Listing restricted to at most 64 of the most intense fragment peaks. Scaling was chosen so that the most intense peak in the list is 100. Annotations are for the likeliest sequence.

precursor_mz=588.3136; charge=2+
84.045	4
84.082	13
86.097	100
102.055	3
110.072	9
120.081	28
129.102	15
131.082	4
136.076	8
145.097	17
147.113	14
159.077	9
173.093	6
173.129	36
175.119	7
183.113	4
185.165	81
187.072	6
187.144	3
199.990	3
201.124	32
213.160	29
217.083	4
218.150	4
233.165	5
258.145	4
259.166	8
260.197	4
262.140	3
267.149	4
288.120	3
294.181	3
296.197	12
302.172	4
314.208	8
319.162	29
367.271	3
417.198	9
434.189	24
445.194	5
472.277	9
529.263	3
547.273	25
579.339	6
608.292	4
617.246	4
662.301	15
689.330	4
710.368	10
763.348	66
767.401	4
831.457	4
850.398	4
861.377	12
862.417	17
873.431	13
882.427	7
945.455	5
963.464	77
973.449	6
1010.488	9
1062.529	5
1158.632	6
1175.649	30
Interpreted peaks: {"147.11": "y1 +K", "262.14": "y2 +D", "319.16": "y3 +G", "434.19": "y4 +D", "547.27": "y5 +I", "662.30": "y6 +D", "763.35": "y7 +T", "862.42": "y8 +V", "963.46": "y9 +T", "1062.53": "y10 +V", "213.16": "b2 +LV", "314.21": "b3 +T", "129.10": "y1-H2O", "529.26": "y5-H2O", "945.46": "y9-H2O", "296.20": "b3-H2O", "185.17": "a2", "173.13": "int VT-CO", "183.11": "int VT-H2O", "201.12": "int VT", "217.08": "int TD", "302.17": "int TVT", "417.20": "int TVTD", "445.19": "int TDID", "84.08": "immonium K-NH3", "86.10": "immonium L/I"}
Plausible peptides:
  LVTVTDIDGDK (99%)
Modified residues: none
Chemical formula: C50H86N12O20
Calculated monoisotopic mass: 1174.6081 Da
Explained intensity: 70%
Bonds covered: 10 of 10
Source protein: Peptidyl-prolyl cis-trans isomerase (slyD, A0A0B7GZK9)
Protein positions: 106-116
Neutral mass: 1174.613 Da

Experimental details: The sample: organism: Treponema phagedenis; material: cell pellet. Protease for the digest: trypsin. The mass spectrometer used for acquisition was Q Exactive.